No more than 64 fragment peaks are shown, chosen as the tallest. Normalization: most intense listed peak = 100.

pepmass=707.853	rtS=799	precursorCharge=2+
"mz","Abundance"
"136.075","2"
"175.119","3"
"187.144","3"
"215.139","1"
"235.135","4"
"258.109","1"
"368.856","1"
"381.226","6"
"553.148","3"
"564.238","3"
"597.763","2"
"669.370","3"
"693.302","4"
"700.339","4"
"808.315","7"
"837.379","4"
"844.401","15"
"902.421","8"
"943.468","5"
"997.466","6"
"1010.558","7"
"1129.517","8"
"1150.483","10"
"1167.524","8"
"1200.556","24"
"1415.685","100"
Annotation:
  381.226 y(3) +PHK
  700.339 y(6) +STM
  844.401 y(8) +GS
  943.468 y(9) +V
  1129.517 y(11) +GE
  1200.556 y(12) +A
  215.139 b(2) +TI
  187.144 a(2)
  258.109 internal AGE
Suggested sequence: TIAGEVGSSTMPHK (0.90)
Modifications: none | Explained intensity: 28% | Bonds covered: 6 of 13 | Order taken from the database: T1-I2, G4-E5, G7-S8, S9-M11, P12-K14

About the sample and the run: Taxon: Chlamydomonas reinhardtii. Sample details: material: cells, membrane-enriched pellet; treatment: control (UV-B blocked); time: 16 h; medium: High Salt Medium. Cleaved with trypsin. Recorded on Q Exactive HF.